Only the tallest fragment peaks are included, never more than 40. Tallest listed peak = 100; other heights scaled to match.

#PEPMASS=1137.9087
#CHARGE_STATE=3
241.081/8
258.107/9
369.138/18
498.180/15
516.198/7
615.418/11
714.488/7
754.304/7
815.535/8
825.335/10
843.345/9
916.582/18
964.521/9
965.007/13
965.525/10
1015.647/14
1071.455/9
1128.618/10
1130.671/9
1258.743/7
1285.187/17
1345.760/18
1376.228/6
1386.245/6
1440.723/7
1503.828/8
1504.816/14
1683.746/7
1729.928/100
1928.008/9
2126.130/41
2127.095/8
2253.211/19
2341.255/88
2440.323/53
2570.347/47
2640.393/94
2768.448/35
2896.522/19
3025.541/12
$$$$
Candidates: {"EEQEQQAEVSKPTPTPEGTSQDVTTVTLLLR": 0.99}
Modified residues: none | Elemental formula: C144H239N39O56 | Error: -0.3 ppm | Share of listed intensity explained: 83% | Bonds covered: 19 of 30 | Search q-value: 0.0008 | From protein: Smoothelin (SMTN, P53814) | Measured neutral mass: 3410.704 Da
Peaks accounted for:
| m/z | ion |
|---|---|
| 241.081 | b2-H2O |
| 258.107 | int EQ |
| 369.138 | b3-H2O |
| 498.180 | b4-H2O |
| 516.198 | b4 |
| 615.418 | y5 |
| 714.488 | y6 |
| 754.304 | b6-H2O |
| 815.535 | y7 |
| 825.335 | b7-H2O |
| 843.345 | b7 |
| 916.582 | y8 |
| 964.521 | y18^2 |
| 1015.647 | y9 |
| 1071.455 | b9 |
| 1130.671 | y10 |
| 1258.743 | y11 |
| 1285.187 | y24^2 |
| 1345.760 | y12 |
| 1376.228 | y26-NH3^2 |
| 1503.828 | y14 |
| 1729.928 | y16 |
| 1928.008 | y18 |
| 2126.130 | y20 |
| 2341.255 | y22 |
| 2440.323 | y23 |
| 2640.393 | y25 |
| 2768.448 | y26 |
| 2896.522 | y27 |
| 3025.541 | y28 |

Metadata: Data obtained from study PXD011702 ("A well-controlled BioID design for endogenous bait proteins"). The sample was prepared from Homo sapiens. The study develops a BioID proximity-labelling design for endogenous p53 in which a T2A-BirA* module is knocked into the TP53 locus and a base editor converts T2A cleavage into a p53-BirA* fusion, giving isogenic control and bait populations. Endogenous-design samples are compared with forced overexpression of p53-BirA* and parental controls by label-free quantification after doxorubicin treatment, in biological triplicate. The sample: strain: HCT116; material: cells; treatment: doxorubicin and biotin; dose: doxorubicin 1 µM; biotin 50 µM; time: 24 h; medium: McCoy's 5A with dialyzed FBS; extract: streptavidin enrichment of biotinylated proteins. Peptides were produced with trypsin as the protease. Spectra from Q Exactive. Charge deconvolution was applied to those fragments whose charge was readable.